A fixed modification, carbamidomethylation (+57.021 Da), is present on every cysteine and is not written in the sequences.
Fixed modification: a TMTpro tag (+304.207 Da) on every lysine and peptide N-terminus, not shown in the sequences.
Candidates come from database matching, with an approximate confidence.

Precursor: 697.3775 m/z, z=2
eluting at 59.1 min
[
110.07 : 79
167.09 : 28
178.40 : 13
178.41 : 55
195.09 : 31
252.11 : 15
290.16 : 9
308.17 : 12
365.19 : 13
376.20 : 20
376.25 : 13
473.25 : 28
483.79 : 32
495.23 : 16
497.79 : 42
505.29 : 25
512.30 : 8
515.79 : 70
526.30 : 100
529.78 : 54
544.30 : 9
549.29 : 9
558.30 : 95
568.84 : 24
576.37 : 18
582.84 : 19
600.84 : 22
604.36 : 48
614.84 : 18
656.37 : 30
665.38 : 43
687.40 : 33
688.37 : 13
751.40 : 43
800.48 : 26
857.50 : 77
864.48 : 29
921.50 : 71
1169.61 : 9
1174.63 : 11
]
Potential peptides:
#1 AEVM(+15.99)LGHGLF (confident)
Mods: oxidation on M4 | Intensity explained: 63% | Bonds covered: 9 of 9 | From protein: Lipopolysaccharide-responsive and beige-like anchor protein (LRBA, P50851) | Species: Homo sapiens | Precursor neutral mass: 1392.740 Da | Stretches of unproven order: none
Peak annotations: 110.07 -> Imm-H; 167.09 -> int GH-CO; 195.09 -> int GH; 252.11 -> int GHG; 308.17 -> int LGH; 365.19 -> int LGHG; 376.25 -> b_1; 473.25 -> y_4; 505.29 -> b_2; 529.78 -> b_7++; 549.29 -> b_8-H2O++; 558.30 -> b_8++; 576.37 -> a_3; 604.36 -> b_3; 614.84 -> b_9++; 665.38 -> parent-CH4SO++; 687.40 -> b_4-CH4SO; 688.37 -> parent-H2O++; 751.40 -> b_4; 800.48 -> b_5-CH4SO; 857.50 -> b_6-CH4SO; 864.48 -> b_5; 921.50 -> b_6

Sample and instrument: Sample species: Homo sapiens. Sample details: strain: HCT116; material: cell lysate; extract: soluble fraction after 48-58 °C heat gradient; multiplexed treatments: water control, O-acetyl-ADP-ribose, ADP-ribose, nicotinamide, NAD, AMP (1 mM each). The protease used was trypsin. Mass spectrometer Orbitrap Fusion Lumos, fragmentation HCD.